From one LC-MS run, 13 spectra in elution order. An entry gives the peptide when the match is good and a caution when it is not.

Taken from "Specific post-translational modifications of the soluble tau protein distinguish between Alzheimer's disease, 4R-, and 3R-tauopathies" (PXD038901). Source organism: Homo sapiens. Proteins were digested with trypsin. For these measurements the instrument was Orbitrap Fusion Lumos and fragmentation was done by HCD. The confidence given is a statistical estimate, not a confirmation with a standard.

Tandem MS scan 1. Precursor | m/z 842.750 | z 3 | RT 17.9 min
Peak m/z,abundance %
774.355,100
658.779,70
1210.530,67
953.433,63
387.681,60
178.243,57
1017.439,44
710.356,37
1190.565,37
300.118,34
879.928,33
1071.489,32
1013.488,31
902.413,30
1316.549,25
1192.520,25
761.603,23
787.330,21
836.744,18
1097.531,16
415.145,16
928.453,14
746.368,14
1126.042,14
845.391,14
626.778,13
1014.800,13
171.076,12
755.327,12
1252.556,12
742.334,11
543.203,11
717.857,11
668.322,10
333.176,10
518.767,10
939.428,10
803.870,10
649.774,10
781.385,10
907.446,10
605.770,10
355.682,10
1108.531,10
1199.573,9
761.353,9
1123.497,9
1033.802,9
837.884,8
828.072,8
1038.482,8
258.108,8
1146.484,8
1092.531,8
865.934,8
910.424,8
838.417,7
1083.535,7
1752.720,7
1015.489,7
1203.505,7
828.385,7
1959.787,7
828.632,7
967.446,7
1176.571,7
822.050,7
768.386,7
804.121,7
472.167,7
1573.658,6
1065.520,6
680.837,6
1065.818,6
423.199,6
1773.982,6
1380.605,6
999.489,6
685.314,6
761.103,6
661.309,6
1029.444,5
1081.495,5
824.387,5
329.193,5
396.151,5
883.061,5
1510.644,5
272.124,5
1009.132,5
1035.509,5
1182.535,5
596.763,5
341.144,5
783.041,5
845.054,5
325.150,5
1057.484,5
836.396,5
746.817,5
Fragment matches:
ion	m/z
y3	333.176
y8	768.386
y11	1035.509
y12	1092.531
y22 2+	1015.489
y24 2+	1108.531
b11 2+	518.767
b14 2+	668.322
b15 2+	717.857
b16 2+	746.368
b19 2+	879.928
b20 2+	928.453
b22 2+	1013.488
b24 2+	1097.531
b25 2+	1126.042
b26 2+	1190.565
precursor-H2O 3+	836.744
Best hit: GPRGETGPAGRP(ox)GEVGPP(ox)GPP(ox)GPAGEK [very low, 35%]
Observed mass: 2525.228 Da

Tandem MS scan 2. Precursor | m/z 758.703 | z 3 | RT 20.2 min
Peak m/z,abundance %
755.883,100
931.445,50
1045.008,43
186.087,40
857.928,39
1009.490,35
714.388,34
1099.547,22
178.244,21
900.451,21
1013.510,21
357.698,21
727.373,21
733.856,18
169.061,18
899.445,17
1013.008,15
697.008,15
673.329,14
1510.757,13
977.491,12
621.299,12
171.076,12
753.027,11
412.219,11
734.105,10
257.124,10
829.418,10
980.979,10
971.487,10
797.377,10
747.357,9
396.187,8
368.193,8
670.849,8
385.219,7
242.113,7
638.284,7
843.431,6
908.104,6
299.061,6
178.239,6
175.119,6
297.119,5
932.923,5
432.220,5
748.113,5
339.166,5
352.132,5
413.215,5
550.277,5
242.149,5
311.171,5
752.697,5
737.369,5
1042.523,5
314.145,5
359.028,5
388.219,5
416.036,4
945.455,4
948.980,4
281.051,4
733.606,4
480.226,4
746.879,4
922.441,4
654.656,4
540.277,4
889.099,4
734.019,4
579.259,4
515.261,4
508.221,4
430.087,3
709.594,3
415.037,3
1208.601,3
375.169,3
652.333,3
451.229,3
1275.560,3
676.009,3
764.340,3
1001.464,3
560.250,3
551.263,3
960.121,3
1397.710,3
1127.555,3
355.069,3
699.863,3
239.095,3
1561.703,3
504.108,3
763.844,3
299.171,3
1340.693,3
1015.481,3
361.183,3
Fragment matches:
ion	m/z
y1	175.119
y3	361.183
y4	432.220
y7	714.388
y7 2+	357.698
y8	843.431
y9	900.451
y10	971.487
y11	1042.523
y12	1099.547
y12 2+	550.277
y14	1340.693
y14 2+	670.849
y15	1397.710
y16	1510.757
y16 2+	755.883
y17 2+	829.418
y18 2+	857.928
y19 2+	931.445
y20 2+	980.979
y21 2+	1009.490
y21 3+	673.329
y22 2+	1045.008
y22 3+	697.008
b2	186.087
b3	257.124
b4	314.145
b5	413.215
b6	560.250
b8	764.340
y16-H2O 2+	746.879
y19-CH4SO 2+	899.445
y19-H2O 2+	922.441
y20-CH4SO 2+	948.980
y21-CH4SO 2+	977.491
y22-CH4SO 2+	1013.008
b2-NH3	169.061
b4-NH3	297.119
b5-NH3	396.187
a5	385.219
precursor-CH4SO 3+	737.369
precursor-H2O 3+	752.697
precursor-NH3 3+	753.027
P(ox)G internal	171.076
P(ox)K internal	242.149
GP(ox)K internal	299.171
M(ox)GF internal	352.132
AGVM(ox) internal	375.169
P(ox)GP(ox)K internal	412.219
P(ox)GP(ox)KGA internal	540.277
y22-CH4SO 2+ isotope	1013.510
Best hit: GQAGVM(ox)GFP(ox)GP(ox)KGAAGEPGKAGER [medium, 75%]
Observed mass: 2273.087 Da

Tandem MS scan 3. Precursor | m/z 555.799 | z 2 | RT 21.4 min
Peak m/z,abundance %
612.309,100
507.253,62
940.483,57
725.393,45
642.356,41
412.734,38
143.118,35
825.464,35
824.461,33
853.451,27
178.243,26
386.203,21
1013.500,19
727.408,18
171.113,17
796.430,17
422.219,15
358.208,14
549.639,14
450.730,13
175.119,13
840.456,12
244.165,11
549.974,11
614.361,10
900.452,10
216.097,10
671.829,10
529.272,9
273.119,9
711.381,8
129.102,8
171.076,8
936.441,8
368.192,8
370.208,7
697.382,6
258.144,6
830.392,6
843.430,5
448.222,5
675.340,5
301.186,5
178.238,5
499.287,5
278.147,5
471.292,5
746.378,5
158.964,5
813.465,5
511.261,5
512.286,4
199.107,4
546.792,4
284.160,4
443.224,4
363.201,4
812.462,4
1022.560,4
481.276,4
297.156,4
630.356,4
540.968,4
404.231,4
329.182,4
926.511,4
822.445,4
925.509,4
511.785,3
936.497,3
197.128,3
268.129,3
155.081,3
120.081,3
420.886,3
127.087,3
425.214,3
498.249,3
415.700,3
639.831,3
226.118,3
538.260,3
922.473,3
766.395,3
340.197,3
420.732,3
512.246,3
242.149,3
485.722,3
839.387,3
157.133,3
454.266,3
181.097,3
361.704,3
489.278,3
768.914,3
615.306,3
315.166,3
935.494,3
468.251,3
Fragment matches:
ion	m/z
y1	175.119
y6	612.309
y7	725.393
y7 2+	363.201
y8	796.430
y9	853.451
y10	940.483
b2	171.113
b3	258.144
b4	315.166
b5	386.203
b6	499.287
y4-NH3	425.214
y5-NH3	538.260
y10-H2O	922.473
b4-H2O	297.156
b5-H2O	368.192
b6-H2O	481.276
a2	143.118
a5	358.208
a6	471.292
precursor-H2O 2+	546.792
SGA internal	216.097
GAI internal	242.149
P(ox)GP internal	268.129
IGP(ox) internal	284.160
ISGA internal	329.182
Best hit: GISGAIGP(ox)P(ox)GPR [low, 60%]; alternatively GISGAIGPP(ox)GP(ox)R [very low, 10%]
Localization is not certain.
Observed mass: 1109.583 Da

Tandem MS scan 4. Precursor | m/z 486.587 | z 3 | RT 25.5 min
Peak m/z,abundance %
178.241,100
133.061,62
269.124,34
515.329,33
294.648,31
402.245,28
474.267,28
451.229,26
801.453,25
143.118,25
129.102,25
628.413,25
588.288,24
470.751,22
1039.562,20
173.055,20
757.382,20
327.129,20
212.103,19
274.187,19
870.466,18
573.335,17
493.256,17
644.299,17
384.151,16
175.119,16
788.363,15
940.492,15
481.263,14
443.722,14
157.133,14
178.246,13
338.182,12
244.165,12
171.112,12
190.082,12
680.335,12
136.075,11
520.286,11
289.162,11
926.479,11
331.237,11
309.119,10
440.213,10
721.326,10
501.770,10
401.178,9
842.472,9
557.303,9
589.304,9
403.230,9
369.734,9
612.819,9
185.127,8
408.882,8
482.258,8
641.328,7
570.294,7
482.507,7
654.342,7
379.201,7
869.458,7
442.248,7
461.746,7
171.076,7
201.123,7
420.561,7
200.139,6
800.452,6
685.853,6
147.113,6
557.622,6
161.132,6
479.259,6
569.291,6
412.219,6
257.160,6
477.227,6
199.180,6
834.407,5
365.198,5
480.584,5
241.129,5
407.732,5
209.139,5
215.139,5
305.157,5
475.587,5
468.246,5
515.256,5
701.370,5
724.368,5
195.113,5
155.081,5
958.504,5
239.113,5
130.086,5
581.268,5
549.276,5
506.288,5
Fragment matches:
ion	m/z
y1	175.119
y3	451.229
y4	588.288
y4 2+	294.648
y5	701.370
y6 2+	407.732
b5	515.256
b6	644.299
b7	757.382
b8	870.466
y7-NH3	926.479
b2-H2O	155.081
b10-NH3 2+	569.291
a8	842.472
precursor-H2O 3+	480.584
Best hit: ATARN(deam)ELLHFER [high, 98%]
Observed mass: 1456.739 Da

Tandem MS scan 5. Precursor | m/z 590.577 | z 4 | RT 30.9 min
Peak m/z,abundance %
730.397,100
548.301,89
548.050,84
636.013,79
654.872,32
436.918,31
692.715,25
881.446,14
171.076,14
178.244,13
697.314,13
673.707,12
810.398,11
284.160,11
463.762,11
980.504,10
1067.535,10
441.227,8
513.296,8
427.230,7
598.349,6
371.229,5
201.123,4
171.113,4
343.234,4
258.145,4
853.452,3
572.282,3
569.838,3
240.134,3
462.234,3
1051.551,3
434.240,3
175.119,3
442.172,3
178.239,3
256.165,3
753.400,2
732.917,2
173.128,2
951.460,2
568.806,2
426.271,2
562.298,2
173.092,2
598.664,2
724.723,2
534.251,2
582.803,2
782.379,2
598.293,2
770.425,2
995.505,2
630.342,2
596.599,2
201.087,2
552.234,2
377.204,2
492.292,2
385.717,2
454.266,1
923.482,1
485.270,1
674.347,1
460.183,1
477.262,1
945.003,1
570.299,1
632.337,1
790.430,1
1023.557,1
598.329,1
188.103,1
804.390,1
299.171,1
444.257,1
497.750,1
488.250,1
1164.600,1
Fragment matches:
ion	m/z
y1	175.119
y4	444.257
y7	770.425
y7 2+	385.717
y9 2+	463.762
y10 2+	513.296
y11 2+	569.838
y12 2+	598.349
y13 2+	654.872
y13 3+	436.918
y15 2+	732.917
y16 2+	790.430
y18 3+	598.329
y19 3+	636.013
y20 3+	673.707
y21 3+	692.715
y22 3+	730.397
y22 4+	548.050
b2	171.113
b3	284.160
b5	454.266
b11	1051.551
b12	1164.600
b12 2+	582.803
y4-NH3	427.230
y7-NH3	753.400
y7-NH3 2+	377.204
y19-NH3 2+	945.003
a3	256.165
a5	426.271
a11	1023.557
P(ox)G internal	171.076
P(ox)GRDGV internal	598.293
y22 4+ isotope	548.301
y18 3+ isotope	598.664
Best hit: GLP(ox)GLP(ox)GRDGVP(ox)GLVGVP(ox)GRP(ox)GVR [medium, 75%]
Observed mass: 2358.279 Da

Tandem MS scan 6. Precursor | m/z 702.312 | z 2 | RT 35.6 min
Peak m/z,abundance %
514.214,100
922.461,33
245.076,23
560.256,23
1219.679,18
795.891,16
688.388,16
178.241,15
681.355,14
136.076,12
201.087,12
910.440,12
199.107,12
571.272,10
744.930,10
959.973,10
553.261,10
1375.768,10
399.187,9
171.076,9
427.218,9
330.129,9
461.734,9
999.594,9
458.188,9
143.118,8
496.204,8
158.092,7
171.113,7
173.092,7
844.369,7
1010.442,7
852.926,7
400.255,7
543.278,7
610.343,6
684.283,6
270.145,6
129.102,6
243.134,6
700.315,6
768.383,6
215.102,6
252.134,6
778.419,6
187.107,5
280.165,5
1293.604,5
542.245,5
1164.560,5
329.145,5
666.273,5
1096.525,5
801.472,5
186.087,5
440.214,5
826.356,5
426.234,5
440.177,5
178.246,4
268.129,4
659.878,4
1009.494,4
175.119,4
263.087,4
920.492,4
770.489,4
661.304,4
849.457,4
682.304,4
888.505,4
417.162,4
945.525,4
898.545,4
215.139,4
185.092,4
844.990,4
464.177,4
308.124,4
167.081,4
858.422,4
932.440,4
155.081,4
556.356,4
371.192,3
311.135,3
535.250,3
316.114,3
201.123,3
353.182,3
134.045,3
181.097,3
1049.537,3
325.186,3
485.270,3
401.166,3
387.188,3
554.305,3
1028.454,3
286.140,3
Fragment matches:
ion	m/z
y1	134.045
y2	263.087
y5	560.256
y6	661.304
b2	201.087
b3	330.129
b4	401.166
b5	458.188
b6	571.272
b9	844.369
b11	1028.454
y2-H2O	245.076
y5-H2O	542.245
b5-H2O	440.177
b6-H2O	553.261
b9-H2O	826.356
b11-H2O	1010.442
a2	173.092
a6	543.278
Best hit: AEEAGIGDTPSLED [high, 99%]
Observed mass: 1402.609 Da
Peptide ends: one end was not made by the enzyme

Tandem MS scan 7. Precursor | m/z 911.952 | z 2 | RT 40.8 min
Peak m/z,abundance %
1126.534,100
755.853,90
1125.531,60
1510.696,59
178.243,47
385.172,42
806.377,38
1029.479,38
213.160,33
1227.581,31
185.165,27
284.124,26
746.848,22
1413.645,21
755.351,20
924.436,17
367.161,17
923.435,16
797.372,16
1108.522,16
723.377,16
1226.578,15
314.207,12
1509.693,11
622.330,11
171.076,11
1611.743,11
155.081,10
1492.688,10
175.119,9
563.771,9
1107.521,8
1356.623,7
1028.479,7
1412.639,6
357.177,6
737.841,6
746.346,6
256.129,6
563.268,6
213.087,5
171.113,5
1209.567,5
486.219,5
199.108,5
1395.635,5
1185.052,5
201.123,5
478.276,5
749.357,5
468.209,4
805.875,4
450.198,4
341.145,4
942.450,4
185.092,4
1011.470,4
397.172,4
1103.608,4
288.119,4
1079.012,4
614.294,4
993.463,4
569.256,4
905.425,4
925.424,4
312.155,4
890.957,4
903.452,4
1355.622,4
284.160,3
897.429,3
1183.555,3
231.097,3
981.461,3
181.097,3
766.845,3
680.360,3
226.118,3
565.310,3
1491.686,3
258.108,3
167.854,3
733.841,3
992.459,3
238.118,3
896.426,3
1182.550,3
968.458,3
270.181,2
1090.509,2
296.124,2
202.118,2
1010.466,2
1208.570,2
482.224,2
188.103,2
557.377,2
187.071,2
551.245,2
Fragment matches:
ion	m/z
y1	175.119
y4	478.276
y5	565.310
y6	622.330
y7	723.377
y9	1028.479
y10	1125.531
y10 2+	563.268
y11	1226.578
y12	1355.622
y13	1412.639
y14	1509.693
y14 2+	755.351
y15 2+	805.875
b2	213.160
b3	314.207
y8-H2O	923.435
y9-H2O	1010.466
y10-H2O	1107.521
y11-H2O	1208.570
y14-H2O	1491.686
y14-H2O 2+	746.346
b7-H2O	680.360
b11-H2O	1183.555
a2	185.165
TPG-H2O internal	238.118
TPG internal	256.129
PGE internal	284.124
GET internal	288.119
TPGE internal	385.172
PGETP internal	482.224
PGETPS internal	569.256
y8-H2O isotope	924.436
Best hit: LVTPGETPSW(diox)TGSGFVR [fairly high, 85%]
Observed mass: 1821.889 Da

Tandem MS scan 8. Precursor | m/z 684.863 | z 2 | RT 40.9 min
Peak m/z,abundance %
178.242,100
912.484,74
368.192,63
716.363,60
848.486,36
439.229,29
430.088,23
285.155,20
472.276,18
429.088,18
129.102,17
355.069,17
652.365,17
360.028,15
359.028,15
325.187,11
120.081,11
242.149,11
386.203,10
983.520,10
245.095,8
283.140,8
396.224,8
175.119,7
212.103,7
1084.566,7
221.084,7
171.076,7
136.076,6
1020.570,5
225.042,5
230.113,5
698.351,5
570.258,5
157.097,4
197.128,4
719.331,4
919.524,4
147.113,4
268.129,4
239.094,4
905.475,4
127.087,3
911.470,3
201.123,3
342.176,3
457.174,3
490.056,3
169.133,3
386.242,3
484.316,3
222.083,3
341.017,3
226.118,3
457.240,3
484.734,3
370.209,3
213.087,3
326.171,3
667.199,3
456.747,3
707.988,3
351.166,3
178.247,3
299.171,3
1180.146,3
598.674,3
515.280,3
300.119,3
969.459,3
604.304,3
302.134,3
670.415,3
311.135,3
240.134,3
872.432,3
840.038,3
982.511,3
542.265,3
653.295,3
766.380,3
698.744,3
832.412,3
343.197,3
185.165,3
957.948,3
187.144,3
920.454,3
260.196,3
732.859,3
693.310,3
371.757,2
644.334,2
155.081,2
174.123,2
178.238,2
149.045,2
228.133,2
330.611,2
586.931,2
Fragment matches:
ion	m/z
y1	147.113
y2	260.196
y4	472.276
y6	716.363
y8	912.484
y8 2+	456.747
y9	983.520
y10	1084.566
b1	157.097
b2	285.155
b3	386.203
b4	457.240
y6-CH4SO	652.365
y6-H2O	698.351
y8-CH4SO	848.486
y9-CH4SO	919.524
y10-CH4SO	1020.570
b2-NH3	268.129
b3-H2O	368.192
b4-H2O	439.229
a1	129.102
PDL internal	326.171
PM(ox)PD internal	457.174
PM(ox)PDL internal	570.258
PVPM(ox)PD internal	653.295
Best hit: (carb)-LQTAPVPM(ox)PDLK [medium, 65%]; alternatively (carb)-LQTAPVP(ox)MPDLK [very low, 25%]
Localization is not certain.
Observed mass: 1367.711 Da

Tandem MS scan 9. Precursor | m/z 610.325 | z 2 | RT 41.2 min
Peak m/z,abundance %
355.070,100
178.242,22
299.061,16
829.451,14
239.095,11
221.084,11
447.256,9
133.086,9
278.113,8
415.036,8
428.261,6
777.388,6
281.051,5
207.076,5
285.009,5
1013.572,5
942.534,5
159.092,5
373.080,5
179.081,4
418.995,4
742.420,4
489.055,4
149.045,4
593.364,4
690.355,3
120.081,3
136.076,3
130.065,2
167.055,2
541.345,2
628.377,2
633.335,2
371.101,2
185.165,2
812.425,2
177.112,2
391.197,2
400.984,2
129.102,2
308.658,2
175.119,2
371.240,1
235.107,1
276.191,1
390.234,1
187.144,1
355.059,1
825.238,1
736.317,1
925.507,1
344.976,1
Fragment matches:
ion	m/z
y1	175.119
y3	371.240
y4	428.261
y5	541.345
y6	628.377
y7	742.420
y8	829.451
y9	942.534
y10	1013.572
b1	207.076
b2	278.113
b3	391.197
y8-NH3	812.425
y9-NH3	925.507
a1	179.081
immonium Y	136.076
Best hit: (carb)-YALSNSIGPVR [fairly high, 90%]
Observed mass: 1218.635 Da

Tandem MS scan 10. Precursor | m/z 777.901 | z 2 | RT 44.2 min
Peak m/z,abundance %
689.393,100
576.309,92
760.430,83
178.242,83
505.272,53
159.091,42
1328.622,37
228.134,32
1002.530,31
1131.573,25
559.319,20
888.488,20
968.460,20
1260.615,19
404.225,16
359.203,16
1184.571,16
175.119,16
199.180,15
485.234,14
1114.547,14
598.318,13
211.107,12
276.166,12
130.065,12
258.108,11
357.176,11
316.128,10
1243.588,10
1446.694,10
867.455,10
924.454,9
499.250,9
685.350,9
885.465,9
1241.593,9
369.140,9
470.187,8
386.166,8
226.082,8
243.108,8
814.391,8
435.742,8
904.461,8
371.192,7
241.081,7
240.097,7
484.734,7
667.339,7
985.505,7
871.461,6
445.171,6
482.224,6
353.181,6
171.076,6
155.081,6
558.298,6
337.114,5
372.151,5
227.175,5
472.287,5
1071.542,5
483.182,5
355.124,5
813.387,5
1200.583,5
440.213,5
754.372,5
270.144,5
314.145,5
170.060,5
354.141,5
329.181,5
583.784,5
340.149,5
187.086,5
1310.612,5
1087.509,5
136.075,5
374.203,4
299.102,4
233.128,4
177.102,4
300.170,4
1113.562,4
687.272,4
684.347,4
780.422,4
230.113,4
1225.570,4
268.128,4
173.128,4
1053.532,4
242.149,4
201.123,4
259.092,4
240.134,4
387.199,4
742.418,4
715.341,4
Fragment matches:
ion	m/z
y1	175.119
y3	359.203
y4	472.287
y5	559.319
y7	924.454
y8	1087.509
y9	1184.571
y10	1241.593
y11	1328.622
b2	227.175
y9-H2O 2+	583.784
y11-H2O	1310.612
a2	199.180
immonium Y	136.075
immonium W	159.091
Best hit: LLSGPYFW(diox)SLPSR [medium, 75%]
Observed mass: 1553.787 Da

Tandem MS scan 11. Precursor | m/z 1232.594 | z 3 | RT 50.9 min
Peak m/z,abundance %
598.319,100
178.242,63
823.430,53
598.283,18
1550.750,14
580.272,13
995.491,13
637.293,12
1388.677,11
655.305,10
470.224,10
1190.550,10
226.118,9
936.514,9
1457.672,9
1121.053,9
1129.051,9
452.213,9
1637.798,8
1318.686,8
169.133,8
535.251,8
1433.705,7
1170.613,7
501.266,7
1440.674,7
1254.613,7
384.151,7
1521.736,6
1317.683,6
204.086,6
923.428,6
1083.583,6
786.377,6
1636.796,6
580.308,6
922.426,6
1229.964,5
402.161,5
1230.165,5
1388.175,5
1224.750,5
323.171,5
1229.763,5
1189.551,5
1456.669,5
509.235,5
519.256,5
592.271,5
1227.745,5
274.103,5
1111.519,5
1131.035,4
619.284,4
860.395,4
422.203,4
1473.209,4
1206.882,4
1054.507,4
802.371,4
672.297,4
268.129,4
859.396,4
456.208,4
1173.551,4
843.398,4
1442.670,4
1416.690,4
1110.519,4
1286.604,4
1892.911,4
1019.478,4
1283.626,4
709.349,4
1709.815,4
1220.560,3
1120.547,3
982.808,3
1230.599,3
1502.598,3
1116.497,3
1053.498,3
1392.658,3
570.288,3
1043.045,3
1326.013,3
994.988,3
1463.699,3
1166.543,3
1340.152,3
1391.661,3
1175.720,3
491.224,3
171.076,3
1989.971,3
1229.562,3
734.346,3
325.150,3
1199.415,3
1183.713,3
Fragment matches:
ion	m/z
y4	501.266
y5	598.319
y7	823.430
y8	936.514
y9	1083.583
y10	1170.613
y11	1317.683
y14	1636.796
y18 2+	994.988
y21 2+	1120.547
b3	274.103
b5	402.161
b7	598.283
b8	655.305
b11	922.426
b12	1019.478
b14	1189.551
b15	1286.604
b17	1456.669
y5-H2O	580.308
y6-NH3	709.349
y29-H2O 2+	1463.699
b5-H2O	384.151
b7-H2O	580.272
b8-H2O	637.293
b9-H2O	734.346
a7	570.288
P(ox)G internal	171.076
PQ internal	226.118
GPP(ox) internal	268.129
PQP internal	323.171
GPP(ox)G internal	325.150
P(ox)GPPG internal	422.203
PPQE internal	452.213
PP(ox)GPPG internal	519.256
PP(ox)GPP(ox)G internal	535.251
b11 isotope	923.428
y11 isotope	1318.686
y14 isotope	1637.798
Best hit: TGDAGPVGPP(ox)GPP(ox)GPP(ox)GPPGPPSAGFDFSFLPQPPQEK [low, 40%]
Observed mass: 3694.760 Da

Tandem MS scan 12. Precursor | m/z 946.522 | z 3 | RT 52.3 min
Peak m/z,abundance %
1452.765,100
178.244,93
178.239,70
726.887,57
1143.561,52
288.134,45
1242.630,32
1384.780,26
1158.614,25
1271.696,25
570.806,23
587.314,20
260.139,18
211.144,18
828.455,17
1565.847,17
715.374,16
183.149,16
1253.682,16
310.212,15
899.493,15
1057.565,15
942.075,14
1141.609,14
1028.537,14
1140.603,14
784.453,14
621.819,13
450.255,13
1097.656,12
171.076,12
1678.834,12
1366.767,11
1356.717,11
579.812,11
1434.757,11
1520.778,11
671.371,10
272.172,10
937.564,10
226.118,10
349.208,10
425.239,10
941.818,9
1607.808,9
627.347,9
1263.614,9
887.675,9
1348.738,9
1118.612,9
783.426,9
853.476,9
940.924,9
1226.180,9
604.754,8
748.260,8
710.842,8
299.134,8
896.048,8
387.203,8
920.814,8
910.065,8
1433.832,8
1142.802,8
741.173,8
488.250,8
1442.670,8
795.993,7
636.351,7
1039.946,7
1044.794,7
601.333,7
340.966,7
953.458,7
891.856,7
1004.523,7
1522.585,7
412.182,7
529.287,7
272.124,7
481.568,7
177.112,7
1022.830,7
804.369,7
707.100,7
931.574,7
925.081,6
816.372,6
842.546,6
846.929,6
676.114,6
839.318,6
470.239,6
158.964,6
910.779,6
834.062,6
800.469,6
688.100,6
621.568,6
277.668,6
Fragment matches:
ion	m/z
y3	349.208
y4	450.255
y5	587.314
y6	715.374
y7	828.455
y8	899.493
y9	1028.537
y10	1143.561
y11	1242.630
y11 2+	621.819
y13	1452.765
y13 2+	726.887
y14	1565.847
y14 2+	783.426
y20 2+	1118.612
b2	288.134
b3	387.203
b4	488.250
b5	601.333
b7	800.469
b9	1057.565
b9 2+	529.287
b10	1158.614
b10 2+	579.812
b11	1271.696
b11 2+	636.351
b12	1384.780
y13-H2O	1434.757
b4-H2O	470.239
b10-H2O	1140.603
b10-H2O 2+	570.806
b11-H2O	1253.682
b11-H2O 2+	627.347
b12-H2O	1366.767
a2	260.139
LP-CO internal	183.149
LP internal	211.144
PLV internal	310.212
PLVD internal	425.239
b10-H2O isotope	1141.609
Best hit: TWVTLKAEQTILPLVDEALQHTTTK as its M+1 isotope [high, 99%]
Observed mass: 2836.544 Da (M+1 peak)

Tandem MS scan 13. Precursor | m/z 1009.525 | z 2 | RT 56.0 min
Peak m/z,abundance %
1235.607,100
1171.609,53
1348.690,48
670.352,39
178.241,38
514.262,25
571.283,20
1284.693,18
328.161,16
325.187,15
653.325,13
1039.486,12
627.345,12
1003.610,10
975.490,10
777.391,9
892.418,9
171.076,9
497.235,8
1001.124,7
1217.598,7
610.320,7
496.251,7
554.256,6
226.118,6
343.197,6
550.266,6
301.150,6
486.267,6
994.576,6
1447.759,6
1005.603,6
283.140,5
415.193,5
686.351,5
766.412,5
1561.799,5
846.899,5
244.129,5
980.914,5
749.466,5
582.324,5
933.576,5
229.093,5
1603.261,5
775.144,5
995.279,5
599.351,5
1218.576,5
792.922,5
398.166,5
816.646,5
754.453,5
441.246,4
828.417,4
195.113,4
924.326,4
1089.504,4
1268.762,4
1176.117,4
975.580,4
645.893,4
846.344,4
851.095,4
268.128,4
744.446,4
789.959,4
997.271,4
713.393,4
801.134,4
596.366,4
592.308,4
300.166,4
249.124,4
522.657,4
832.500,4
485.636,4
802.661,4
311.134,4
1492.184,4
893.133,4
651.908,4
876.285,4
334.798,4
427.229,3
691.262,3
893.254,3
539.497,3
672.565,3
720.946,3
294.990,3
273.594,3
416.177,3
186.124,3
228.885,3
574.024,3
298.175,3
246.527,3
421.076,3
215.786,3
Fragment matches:
ion	m/z
y4	550.266
y6	777.391
y7	892.418
y8	1039.486
y10	1235.607
y11	1348.690
y12	1447.759
y13	1561.799
b2	244.129
b3	343.197
b5	571.283
b6	670.352
y4-CH4SO	486.267
y5-CH4SO	599.351
y6-CH4SO	713.393
y7-CH4SO	828.417
y8-CH4SO	975.490
y10-CH4SO	1171.609
y10-H2O	1217.598
y10-NH3	1218.576
y11-CH4SO	1284.693
b2-H2O	226.118
b3-H2O	325.187
b5-NH3	554.256
b6-NH3	653.325
b7-NH3	766.412
SVN-H2O internal	283.140
SVN internal	301.150
VNN internal	328.161
SVNN internal	415.193
VNNV internal	427.229
NNVL internal	441.246
PVFDNL internal	686.351
Best hit: (carb)-ISVNNVLPVFDNLM(ox)QQK [medium, 80%]
Observed mass: 2017.035 Da